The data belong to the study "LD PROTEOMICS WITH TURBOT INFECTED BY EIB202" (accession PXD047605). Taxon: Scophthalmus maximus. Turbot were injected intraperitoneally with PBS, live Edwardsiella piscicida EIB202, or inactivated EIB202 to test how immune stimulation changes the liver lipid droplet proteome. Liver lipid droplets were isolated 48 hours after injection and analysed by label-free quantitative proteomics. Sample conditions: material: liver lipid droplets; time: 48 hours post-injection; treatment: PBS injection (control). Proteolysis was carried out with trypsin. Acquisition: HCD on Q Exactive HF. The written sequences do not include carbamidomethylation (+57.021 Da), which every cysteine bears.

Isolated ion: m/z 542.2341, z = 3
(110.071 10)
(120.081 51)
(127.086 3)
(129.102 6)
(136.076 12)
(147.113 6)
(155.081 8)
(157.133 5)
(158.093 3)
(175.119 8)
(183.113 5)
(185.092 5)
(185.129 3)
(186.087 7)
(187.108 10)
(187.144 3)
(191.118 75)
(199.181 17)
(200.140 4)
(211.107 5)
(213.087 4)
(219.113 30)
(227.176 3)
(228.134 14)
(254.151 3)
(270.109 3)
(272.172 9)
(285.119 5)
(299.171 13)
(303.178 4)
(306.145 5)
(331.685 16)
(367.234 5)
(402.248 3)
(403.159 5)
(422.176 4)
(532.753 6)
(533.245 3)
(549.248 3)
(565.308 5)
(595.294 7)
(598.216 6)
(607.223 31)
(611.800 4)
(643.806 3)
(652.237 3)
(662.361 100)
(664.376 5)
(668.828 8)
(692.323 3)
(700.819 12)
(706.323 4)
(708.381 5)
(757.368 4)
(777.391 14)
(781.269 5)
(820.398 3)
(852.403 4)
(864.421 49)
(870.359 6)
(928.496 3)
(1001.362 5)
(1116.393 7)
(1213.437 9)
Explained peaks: 285.119 y2, 422.176 y3, 652.237 y5, 781.269 y6, 1001.362 y8, 1116.393 y9, 1213.437 y10, 607.223 y10(2+), 228.134 b2, 299.171 b3, 598.216 y10-H2O(2+), 211.107 b2-NH3, 200.140 a2, 110.071 imm. H, 136.076 imm. Y
Peptide matches: {"LNALPDGYEDDHHE": "99%"}
Mods: none
Formula: C69H97N19O27
Calculated monoisotopic mass: 1623.6801 Da
Share of listed intensity explained: 19%
Backbone bonds with an ion: 9 of 13
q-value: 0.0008
Order not shown by the fragments: L1-N2, G7-Y8, H13-E14